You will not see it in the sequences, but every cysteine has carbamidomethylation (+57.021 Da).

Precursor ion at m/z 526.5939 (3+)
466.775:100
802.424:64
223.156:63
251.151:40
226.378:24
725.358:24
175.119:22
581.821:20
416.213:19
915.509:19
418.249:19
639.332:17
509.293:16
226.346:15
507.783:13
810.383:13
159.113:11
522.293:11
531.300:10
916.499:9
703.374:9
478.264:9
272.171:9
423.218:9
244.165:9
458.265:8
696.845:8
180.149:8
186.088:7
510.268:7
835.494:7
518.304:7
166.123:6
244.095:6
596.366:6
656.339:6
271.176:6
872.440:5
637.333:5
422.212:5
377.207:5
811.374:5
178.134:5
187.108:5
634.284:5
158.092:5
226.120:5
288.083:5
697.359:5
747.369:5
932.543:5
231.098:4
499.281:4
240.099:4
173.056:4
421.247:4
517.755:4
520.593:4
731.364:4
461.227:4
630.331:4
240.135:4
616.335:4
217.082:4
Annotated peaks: 158.09: a3+ | 175.12: y1+ | 186.09: b3+ | 240.14: PAA internal | 244.10: AGD internal | 272.17: y2+ | 288.08: GDD internal | 418.25: y8++ | 458.27: y9-NH3++ | 466.78: y9++ | 520.59: parent-H2O+++ | 522.29: y10-H2O++ | 531.30: y10++ | 581.82: y11++ | 596.37: y5+ | 630.33: y12-H2O++ | 639.33: y12++ | 696.85: y13++ | 725.36: y14++ | 835.49: y8+ | 915.51: y9-NH3+ | 932.54: y9+
Putative IDs:
- GAGDDTEPPAAPARPR - almost certain, 99%
Elemental formula: C65H104N22O24 | Theoretical neutral mass: 1576.7594 Da | Precursor error: +0.3 ppm | Bonds covered: 10 of 15 | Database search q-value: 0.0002 | From protein: Voltage-dependent calcium channel beta subunit-associated regulatory protein (CBARP, Q8N350) | Residues: 512-527 | Organism: Homo sapiens | Residues the ladder does not order: G1-A2, P9-A11, P12-R14

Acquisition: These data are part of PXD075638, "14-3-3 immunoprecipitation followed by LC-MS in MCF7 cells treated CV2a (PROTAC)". Species sampled: Homo sapiens. Digested with trypsin. Fragmentation was carried out by HCD, with Orbitrap Exploris 480 as the instrument.